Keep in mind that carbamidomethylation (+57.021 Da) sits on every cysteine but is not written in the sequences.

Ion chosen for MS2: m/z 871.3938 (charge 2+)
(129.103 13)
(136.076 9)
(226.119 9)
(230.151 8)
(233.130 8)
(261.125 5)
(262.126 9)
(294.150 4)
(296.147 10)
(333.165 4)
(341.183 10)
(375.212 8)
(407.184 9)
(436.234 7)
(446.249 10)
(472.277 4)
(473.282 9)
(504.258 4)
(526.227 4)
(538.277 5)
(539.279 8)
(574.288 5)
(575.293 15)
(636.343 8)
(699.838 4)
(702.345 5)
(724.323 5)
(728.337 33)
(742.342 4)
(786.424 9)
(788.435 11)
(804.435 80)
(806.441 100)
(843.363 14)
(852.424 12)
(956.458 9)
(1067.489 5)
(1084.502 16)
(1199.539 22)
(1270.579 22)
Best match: DGGNKADQLDYENFR [0.99]
Molecular formula: C73H108N22O28 | Calculated monoisotopic mass: 1740.7703 Da | Mass error: +1.6 ppm | Cleavages seen: 8 of 14 | Source protein: THO complex subunit 2 (THOC2, Q8NI27) | Stretches of unproven order: D1-N4, Y11-E12, N13-R15
Fragment assignments: y3 (436.234), y5 (728.337), y6 (843.363), y7 (956.458), y8 (1084.502), y9 (1199.539), y10 (1270.579), y11++ (699.838), y8-NH3 (1067.489), b6-NH3 (526.227), imm Y (136.076)

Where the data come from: Sample origin: Homo sapiens. Fragmentation mode: HCD.